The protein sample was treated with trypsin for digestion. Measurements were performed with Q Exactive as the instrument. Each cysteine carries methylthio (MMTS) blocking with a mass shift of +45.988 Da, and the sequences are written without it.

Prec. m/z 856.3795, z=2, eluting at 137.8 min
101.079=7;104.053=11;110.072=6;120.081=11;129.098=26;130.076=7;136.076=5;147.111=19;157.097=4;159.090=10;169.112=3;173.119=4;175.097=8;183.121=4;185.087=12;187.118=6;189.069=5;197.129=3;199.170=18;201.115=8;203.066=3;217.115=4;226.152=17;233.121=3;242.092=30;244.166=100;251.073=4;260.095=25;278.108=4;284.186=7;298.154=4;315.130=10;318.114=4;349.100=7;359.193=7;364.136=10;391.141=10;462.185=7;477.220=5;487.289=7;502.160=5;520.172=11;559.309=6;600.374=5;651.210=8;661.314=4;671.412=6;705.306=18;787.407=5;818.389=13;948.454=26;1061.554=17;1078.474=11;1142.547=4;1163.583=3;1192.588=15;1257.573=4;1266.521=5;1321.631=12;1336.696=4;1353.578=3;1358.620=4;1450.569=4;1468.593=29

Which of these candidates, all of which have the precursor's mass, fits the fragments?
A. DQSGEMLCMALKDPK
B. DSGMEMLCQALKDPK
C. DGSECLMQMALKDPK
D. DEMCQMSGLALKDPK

The answer is B.

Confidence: firm
What each peak is:
* 104.053 = imm(M)
* 147.111 = y1
* 189.069 = int(GM)
* 203.066 = b2
* 244.166 = y2
* 318.114 = int(GME)
* 349.100 = int(CQA)
* 359.193 = y3
* 462.185 = int(LCQA)
* 487.289 = y4
* 502.160 = b5-H2O
* 520.172 = b5
* 600.374 = y5
* 651.210 = b6
* 661.314 = y11²⁺
* 671.412 = y6
* 948.454 = y8
* 1061.554 = y9
* 1192.588 = y10
* 1321.631 = y11
* 1353.578 = b12
* 1450.569 = b13-H2O
* 1468.593 = b13